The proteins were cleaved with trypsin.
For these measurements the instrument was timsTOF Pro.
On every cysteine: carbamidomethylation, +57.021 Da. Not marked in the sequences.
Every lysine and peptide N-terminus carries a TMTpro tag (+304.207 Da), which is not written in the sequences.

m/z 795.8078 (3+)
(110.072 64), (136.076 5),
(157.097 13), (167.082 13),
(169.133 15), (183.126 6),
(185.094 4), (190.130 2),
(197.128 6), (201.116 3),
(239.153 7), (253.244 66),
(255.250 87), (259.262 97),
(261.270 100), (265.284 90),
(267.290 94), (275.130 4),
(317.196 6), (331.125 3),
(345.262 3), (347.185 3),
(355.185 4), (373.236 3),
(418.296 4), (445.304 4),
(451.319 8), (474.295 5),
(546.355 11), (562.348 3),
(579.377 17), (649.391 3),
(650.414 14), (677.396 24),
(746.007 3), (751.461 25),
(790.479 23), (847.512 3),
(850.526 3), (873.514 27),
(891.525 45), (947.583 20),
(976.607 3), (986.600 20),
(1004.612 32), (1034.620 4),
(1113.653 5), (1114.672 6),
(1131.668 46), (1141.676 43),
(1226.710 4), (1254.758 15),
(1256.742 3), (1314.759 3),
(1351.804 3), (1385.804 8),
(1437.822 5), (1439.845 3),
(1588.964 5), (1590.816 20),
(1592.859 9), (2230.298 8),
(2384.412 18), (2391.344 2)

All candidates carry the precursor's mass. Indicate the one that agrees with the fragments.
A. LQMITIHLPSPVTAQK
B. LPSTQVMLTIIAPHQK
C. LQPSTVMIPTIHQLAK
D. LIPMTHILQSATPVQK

A
b and y ion matches: 18 for A, 3 for B, 4 for C and 7 for D.

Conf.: confident
Fragment ions: immonium H (110.07) | y3-NH3++ (317.20) | b1 (418.30) | y1 (451.32) | y6++ (474.30) | b2 (546.36) | y2-NH3 (562.35) | y2 (579.38) | y3 (650.41) | b3 (677.40) | y4 (751.46) | b4 (790.48) | y5 (850.53) | b5-H2O (873.51) | b5 (891.53) | y6 (947.58) | b6-H2O (986.60) | b6 (1004.61) | y7 (1034.62) | y8-H2O (1113.65) | y8 (1131.67) | b7 (1141.68) | b8 (1254.76) | b9 (1351.80)